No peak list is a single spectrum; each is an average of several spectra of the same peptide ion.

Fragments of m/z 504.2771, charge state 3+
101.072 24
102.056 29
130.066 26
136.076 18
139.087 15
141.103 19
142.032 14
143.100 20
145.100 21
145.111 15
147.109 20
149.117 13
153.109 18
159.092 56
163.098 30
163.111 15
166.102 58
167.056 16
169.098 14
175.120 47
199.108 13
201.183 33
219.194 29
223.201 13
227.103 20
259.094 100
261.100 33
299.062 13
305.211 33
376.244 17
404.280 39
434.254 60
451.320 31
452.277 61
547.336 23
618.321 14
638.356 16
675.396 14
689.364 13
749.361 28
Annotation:
- y1 +R, 175.120
- y5, 618.321
- y6 +A, 689.364
- b1 +(itraq8)-E, 434.254
- b2 +L, 547.336
- b3 +Q, 675.396
- immonium Q, 101.072
- immonium E, 102.056
- intact tag, 305.211
ID: (itraq8)-ELQFADLQSR [99%]
PTMs: an iTRAQ 8-plex tag on the N-terminus; Monoisotopic mass: 1509.8094 Da; Matched intensity: 24%; Protein: PFL-like enzyme TdcE (tdcE, P42632); Taxon: Escherichia coli

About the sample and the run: Organism of origin: Escherichia coli. Peptides were fragmented with HCD.